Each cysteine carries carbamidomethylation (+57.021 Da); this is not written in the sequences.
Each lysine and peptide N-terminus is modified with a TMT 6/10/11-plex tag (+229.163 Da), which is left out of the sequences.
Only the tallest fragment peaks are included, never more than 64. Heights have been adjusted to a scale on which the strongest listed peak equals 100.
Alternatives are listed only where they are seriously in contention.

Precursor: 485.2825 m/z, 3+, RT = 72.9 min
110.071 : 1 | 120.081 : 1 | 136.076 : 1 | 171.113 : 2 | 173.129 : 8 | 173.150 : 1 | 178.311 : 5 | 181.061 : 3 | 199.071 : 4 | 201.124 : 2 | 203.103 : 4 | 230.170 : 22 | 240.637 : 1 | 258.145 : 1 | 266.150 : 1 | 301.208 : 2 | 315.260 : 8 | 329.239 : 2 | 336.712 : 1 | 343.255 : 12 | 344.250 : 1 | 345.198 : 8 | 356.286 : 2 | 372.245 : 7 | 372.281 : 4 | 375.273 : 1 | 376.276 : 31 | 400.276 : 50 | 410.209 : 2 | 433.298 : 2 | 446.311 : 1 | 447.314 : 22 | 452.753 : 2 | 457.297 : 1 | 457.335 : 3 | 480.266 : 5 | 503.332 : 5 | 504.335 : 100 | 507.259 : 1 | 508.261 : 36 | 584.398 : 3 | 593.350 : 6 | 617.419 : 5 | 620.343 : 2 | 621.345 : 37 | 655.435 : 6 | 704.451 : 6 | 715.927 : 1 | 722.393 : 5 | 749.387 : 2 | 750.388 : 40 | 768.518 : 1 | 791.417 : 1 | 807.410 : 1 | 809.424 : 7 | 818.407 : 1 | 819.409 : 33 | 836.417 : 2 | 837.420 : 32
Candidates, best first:
1. DYLESLGAK [high]
Modified residues: only the fixed ones; Molecular formula: C60[13C]8H110N12[15N]2O20; Monoisotopic mass: 1452.8230 Da; Share of listed intensity explained: 73%; Backbone bonds with an ion: 8 of 8; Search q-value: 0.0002; Order not fixed by the main ion series: none
What each peak is:
110.071 : 1 n/a | 120.081 : 1 n/a | 136.076 : 1 imm. Y | 171.113 : 2 internal LG | 173.129 : 8 internal SL-CO | 173.150 : 1 n/a | 178.311 : 5 n/a | 181.061 : 3 n/a | 199.071 : 4 n/a | 201.124 : 2 internal SL | 203.103 : 4 n/a | 230.170 : 22 intact tag | 240.637 : 1 n/a | 258.145 : 1 internal SLG | 266.150 : 1 n/a | 301.208 : 2 n/a | 315.260 : 8 n/a | 329.239 : 2 n/a | 336.712 : 1 n/a | 343.255 : 12 n/a | 344.250 : 1 n/a | 345.198 : 8 b(1) | 356.286 : 2 n/a | 372.245 : 7 n/a | 372.281 : 4 n/a | 375.273 : 1 n/a | 376.276 : 31 y(1) | 400.276 : 50 n/a | 410.209 : 2 n/a | 433.298 : 2 n/a | 446.311 : 1 n/a | 447.314 : 22 y(2) | 452.753 : 2 n/a | 457.297 : 1 n/a | 457.335 : 3 n/a | 480.266 : 5 a(2) | 503.332 : 5 n/a | 504.335 : 100 y(3) | 507.259 : 1 n/a | 508.261 : 36 b(2) | 584.398 : 3 n/a | 593.350 : 6 a(3) | 617.419 : 5 y(4) | 620.343 : 2 n/a | 621.345 : 37 b(3) | 655.435 : 6 n/a | 704.451 : 6 y(5) | 715.927 : 1 n/a | 722.393 : 5 a(4) | 749.387 : 2 n/a | 750.388 : 40 b(4) | 768.518 : 1 n/a | 791.417 : 1 n/a | 807.410 : 1 n/a | 809.424 : 7 a(5) | 818.407 : 1 n/a | 819.409 : 33 b(5)-H2O | 836.417 : 2 n/a | 837.420 : 32 b(5)

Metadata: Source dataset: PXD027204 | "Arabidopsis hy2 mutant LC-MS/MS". This sample is of Arabidopsis thaliana origin. Sample details: strain: Col-4; material: seedlings; genotype: wild type; medium: half-strength Murashige and Skoog, 1% sucrose, agar; fraction: 5. Enzyme: trypsin. Instrument: Orbitrap Fusion Lumos; fragmentation: HCD.